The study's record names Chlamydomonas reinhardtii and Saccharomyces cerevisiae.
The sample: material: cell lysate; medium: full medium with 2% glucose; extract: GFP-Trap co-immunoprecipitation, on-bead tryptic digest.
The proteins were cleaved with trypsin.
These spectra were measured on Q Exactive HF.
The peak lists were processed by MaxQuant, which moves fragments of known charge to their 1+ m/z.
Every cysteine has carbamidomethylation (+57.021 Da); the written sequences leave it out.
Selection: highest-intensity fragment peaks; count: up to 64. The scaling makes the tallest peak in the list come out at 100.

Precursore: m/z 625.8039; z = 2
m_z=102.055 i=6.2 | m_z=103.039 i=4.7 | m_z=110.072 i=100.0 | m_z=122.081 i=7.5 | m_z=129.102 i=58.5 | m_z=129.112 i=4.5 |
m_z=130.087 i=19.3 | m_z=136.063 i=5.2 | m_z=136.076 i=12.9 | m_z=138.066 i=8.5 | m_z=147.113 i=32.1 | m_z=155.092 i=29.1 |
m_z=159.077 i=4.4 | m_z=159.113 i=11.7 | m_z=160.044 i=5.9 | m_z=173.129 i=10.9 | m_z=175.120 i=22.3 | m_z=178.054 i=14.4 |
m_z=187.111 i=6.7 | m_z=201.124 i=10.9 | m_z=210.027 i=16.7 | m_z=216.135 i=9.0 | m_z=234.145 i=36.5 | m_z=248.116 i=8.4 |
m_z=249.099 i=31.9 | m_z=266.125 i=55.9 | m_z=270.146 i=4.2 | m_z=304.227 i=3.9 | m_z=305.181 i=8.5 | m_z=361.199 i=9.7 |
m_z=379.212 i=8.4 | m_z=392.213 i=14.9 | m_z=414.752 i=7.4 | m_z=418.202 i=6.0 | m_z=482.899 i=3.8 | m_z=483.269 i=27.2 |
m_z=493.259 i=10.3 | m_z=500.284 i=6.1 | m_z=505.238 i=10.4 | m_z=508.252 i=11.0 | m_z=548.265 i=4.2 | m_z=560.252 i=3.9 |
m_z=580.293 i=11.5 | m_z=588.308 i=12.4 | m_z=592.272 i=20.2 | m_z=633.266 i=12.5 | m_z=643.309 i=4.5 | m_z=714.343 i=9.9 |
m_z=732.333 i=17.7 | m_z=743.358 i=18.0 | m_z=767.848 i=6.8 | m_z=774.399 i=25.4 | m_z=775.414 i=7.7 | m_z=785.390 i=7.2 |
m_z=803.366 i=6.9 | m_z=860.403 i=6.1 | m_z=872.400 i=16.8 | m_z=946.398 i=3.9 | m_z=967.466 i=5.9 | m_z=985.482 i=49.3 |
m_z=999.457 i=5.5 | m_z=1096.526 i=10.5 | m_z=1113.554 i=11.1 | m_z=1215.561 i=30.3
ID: HQIEYSTSASK
ID confidence: 99%
PTMs: none | Formula: C53H83N15O20 | Calculated monoisotopic mass: 1249.5939 Da | Mass error: -0.5 ppm | Matched intensity: 59% | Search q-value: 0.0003 | Species: Saccharomyces cerevisiae | Measured neutral mass: 1249.593 Da | Residues the ladder does not order: none
Interpreted peaks: 147.113 is y1, 234.145 is y2, 305.181 is y3, 392.213 is y4, 493.259 is y5, 580.293 is y6, 743.358 is y7, 872.400 is y8, 985.482 is y9, 1113.554 is y10, 266.125 is b2, 379.212 is b3, 508.252 is b4, 129.102 is y1-H2O, 130.087 is y1-NH3, 216.135 is y2-H2O, 967.466 is y9-H2O, 1096.526 is y10-NH3, 548.265 is y10-H2O 2+, 248.116 is b2-H2O, 249.099 is b2-NH3, 361.199 is b3-H2O, 999.457 is b9-H2O, 159.077 is internal SA, 102.055 is imm E, 110.072 is imm H, 136.076 is imm Y